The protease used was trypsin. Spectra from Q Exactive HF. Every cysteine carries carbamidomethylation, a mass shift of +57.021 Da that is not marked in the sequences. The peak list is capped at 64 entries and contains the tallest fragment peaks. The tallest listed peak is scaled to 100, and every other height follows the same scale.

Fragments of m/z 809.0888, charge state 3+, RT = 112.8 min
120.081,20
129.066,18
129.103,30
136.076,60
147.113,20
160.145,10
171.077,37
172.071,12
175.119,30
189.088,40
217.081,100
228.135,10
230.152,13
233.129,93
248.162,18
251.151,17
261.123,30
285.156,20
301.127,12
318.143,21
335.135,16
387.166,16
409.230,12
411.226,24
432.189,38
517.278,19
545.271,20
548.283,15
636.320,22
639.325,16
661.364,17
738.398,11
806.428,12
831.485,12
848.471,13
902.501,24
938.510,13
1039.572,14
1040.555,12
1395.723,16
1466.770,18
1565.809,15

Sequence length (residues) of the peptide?
22 residues long.

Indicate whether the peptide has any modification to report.
Modifications to report: none.

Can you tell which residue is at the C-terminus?
Lysine, written K.

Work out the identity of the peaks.
b(2) 217.081, immonium Y 136.076, a(2) 189.088, PYGN internal 432.189, y(1)-H2O 129.103, y(8) 902.501, y(3) 411.226, PYG internal 318.143, y(1) 147.113, PYGNI internal 545.271, GNI internal 285.156, y(13) 1466.770, y(2) 248.162, y(5) 661.364, y(12) 1395.723, YGN internal 335.135, y(4) 548.283, y(9) 1039.572, y(2)-H2O 230.152, y(7) 831.485

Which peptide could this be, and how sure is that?
TDVPYGNIVALNEHAAVLHYTK (very strong, 99%)

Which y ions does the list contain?
y1, y2, y3, y4, y5, y7, y8, y9, y12 and y13.

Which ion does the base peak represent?
The ion at m/z 217.081 is b(2), corresponding to the first 2 residues (TD), charge 1+.

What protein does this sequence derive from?
Xaa-Pro dipeptidase (pepQ, B4EWE3, Proteus mirabilis), residues 211 to 232.

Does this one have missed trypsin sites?
The peptide contains none.